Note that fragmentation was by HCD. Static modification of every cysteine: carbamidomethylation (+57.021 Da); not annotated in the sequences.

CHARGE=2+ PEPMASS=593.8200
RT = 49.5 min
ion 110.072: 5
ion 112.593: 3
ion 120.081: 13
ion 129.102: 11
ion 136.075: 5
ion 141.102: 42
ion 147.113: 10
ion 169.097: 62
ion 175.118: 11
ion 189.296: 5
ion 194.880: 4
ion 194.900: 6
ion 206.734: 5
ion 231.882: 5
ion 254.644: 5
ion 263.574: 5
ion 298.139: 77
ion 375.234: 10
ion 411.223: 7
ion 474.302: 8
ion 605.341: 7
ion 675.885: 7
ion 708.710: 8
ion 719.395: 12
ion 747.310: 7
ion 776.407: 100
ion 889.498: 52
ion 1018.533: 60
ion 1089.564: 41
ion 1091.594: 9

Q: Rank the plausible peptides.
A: PAELGNMVSLR 90%

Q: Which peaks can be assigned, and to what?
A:
mz,ion
141.102,a2
169.097,b2
175.118,y1
298.139,b3
375.234,y3
411.223,b4
474.302,y4
605.341,y5
776.407,y7
889.498,y8
1018.533,y9
1089.564,y10

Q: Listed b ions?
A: b2, b3 and b4.

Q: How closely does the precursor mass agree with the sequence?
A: The error is +6.6 ppm relative to the theoretical m/z of 593.8161.

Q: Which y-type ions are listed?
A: y1, y3, y4, y5, y7, y8, y9 and y10.